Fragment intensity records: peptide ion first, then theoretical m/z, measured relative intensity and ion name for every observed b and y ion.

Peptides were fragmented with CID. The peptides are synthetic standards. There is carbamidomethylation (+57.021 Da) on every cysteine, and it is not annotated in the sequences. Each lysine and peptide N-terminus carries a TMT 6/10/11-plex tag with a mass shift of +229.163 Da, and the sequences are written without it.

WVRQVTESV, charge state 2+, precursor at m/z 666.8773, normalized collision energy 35
205.118;4.9% [y2] 400.242;9.8% [b4 2+]
416.250;12.2% [b1] 449.777;9.8% [b5 2+]
500.301;17.1% [b6 2+] 515.318;14.6% [b2]
564.822;82.9% [b7 2+] 608.338;100.0% [b8 2+]
671.419;4.9% [b3] 818.437;9.8% [y7]
898.546;9.8% [b5] 917.505;17.1% [y8]
999.594;4.9% [b6] 1128.636;9.8% [b7]

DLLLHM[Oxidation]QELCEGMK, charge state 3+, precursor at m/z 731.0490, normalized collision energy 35
345.197;7.1% [b1] 376.276;67.9% [y1]
411.258;28.6% [b5 2+] 427.209;10.7% [y5 2+]
458.281;14.3% [b2] 483.751;3.6% [y6 2+]
484.775;25.0% [b6 2+] 507.316;14.3% [y2]
548.805;32.2% [b7 2+] 564.338;75.0% [y3]
571.365;21.4% [b3] 612.302;10.7% [y8 2+]
613.326;100.0% [b8 2+] 669.868;92.9% [b9 2+]
684.449;64.3% [b4] 685.819;39.3% [y9 2+]
693.380;60.7% [y4] 749.883;14.3% [b10 2+]
754.349;7.1% [y10 2+] 810.891;17.9% [y11 2+]
814.405;50.0% [b11 2+] 821.508;42.8% [b5]
842.915;35.7% [b12 2+] 853.411;71.4% [y5]
867.433;3.6% [y12 2+] 908.436;17.9% [b13 2+]
923.975;3.6% [y13 2+] 966.495;53.6% [y6]
968.544;14.3% [b6] 1095.538;14.3% [y7]
1096.602;14.3% [b7] 1223.596;10.7% [y8]
1225.645;3.6% [b8] 1338.729;7.1% [b9]

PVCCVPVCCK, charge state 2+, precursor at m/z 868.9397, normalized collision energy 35
376.276;7.0% [y1] 426.291;13.0% [b2]
496.267;1.0% [y6 2+] 536.306;11.0% [y2]
586.322;9.0% [b3] 656.298;2.0% [y8 2+]
696.337;25.0% [y3] 746.353;32.0% [b4]
795.405;3.0% [y4] 845.421;59.0% [b5]
892.458;100.0% [y5] 942.474;1.0% [b6]
991.527;13.0% [y6] 1041.542;10.0% [b7]
1151.557;9.0% [y7] 1201.573;5.0% [b8]
1311.588;21.0% [y8] 1361.604;2.0% [b9]
1410.656;3.0% [y9]

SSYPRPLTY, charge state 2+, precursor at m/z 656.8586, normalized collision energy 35
283.129;10.3% [y2] 317.202;5.7% [b1]
396.213;2.3% [y3] 404.234;11.5% [b2]
410.729;25.3% [b5 2+] 459.256;3.4% [b6 2+]
493.266;100.0% [y4] 498.761;2.3% [y8 2+]
515.798;11.5% [b7 2+] 566.322;35.6% [b8 2+]
567.298;46.0% [b3] 649.367;2.3% [y5]
664.350;1.1% [b4] 746.420;21.8% [y6]
820.451;11.5% [b5] 909.483;6.9% [y7]
996.515;13.8% [y8] 1030.588;2.3% [b7]

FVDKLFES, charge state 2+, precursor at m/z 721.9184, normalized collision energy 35
377.239;16.0% [b1] 474.800;14.0% [b4 2+]
476.307;12.0% [b2] 531.342;19.0% [b5 2+]
591.334;100.0% [b3] 604.876;31.0% [b6 2+]
669.397;97.0% [b7 2+] 852.503;45.0% [y5]
967.530;9.0% [y6] 1061.676;1.0% [b5]
1066.598;11.0% [y7]

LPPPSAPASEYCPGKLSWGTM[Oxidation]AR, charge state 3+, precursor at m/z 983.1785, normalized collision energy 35
343.254;13.7% [b1] 721.445;1.2% [b5]
724.898;3.8% [y11 2+] 792.482;3.8% [b6]
804.913;6.2% [y12 2+] 824.372;2.5% [y7]
886.445;3.8% [y13 2+] 937.456;2.5% [y8]
950.966;26.2% [y14 2+] 1006.040;1.2% [b15 2+]
1047.604;1.2% [b9] 1062.582;1.2% [b16 2+]
1078.527;7.5% [y17 2+] 1106.098;1.2% [b17 2+]
1157.562;1.2% [y19 2+] 1176.646;2.5% [b10]
1199.137;1.2% [b18 2+] 1206.088;11.2% [y20 2+]
1254.614;7.5% [y21 2+] 1294.714;5.0% [y9]
1303.141;100.0% [y22 2+] 1387.208;1.2% [b22 2+]
1448.788;2.5% [y11]